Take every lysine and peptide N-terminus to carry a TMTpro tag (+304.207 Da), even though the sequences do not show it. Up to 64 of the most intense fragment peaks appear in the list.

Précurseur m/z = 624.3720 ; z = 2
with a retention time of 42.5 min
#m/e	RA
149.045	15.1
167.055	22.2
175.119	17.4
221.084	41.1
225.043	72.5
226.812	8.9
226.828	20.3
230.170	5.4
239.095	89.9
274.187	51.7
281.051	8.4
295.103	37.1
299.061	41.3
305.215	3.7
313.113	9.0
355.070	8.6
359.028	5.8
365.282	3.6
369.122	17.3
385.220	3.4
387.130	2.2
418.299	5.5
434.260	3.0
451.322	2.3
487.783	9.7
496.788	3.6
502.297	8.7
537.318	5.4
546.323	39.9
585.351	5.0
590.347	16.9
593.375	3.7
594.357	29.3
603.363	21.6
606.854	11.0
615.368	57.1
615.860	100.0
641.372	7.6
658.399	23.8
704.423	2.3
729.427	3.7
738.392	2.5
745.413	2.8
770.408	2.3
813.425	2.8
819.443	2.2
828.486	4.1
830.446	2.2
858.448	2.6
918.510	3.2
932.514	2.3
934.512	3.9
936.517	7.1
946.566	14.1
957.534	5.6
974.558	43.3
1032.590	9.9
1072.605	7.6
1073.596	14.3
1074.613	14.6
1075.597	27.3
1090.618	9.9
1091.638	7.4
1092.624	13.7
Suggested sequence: LGDRVEVR (95%)
Chemical formula: C47[13C]7H95N15[15N]2O16; Calculated monoisotopic mass: 1246.7318 Da; Share of listed intensity explained: 37%; Cleavages seen: 5 of 7; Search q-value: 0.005; Residues the ladder does not order: G2-D3, V5-E6
Annotated peaks:
175.12: y1+
274.19: y2+
305.22: cleaved tag
385.22: y3-H2O+
418.30: b1+
487.78: b6++
502.30: y4+
537.32: b7++
590.35: b3+
615.37: precursor-H2O++
615.86: precursor-NH3++
641.37: y5-NH3+
658.40: y5+
729.43: b4-NH3+
813.43: y7-NH3+
828.49: b5-NH3+
830.45: y7+
946.57: a6+
957.53: b6-NH3+
974.56: b6+

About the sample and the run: Digested with trypsin. Source instrument: Orbitrap Fusion Lumos.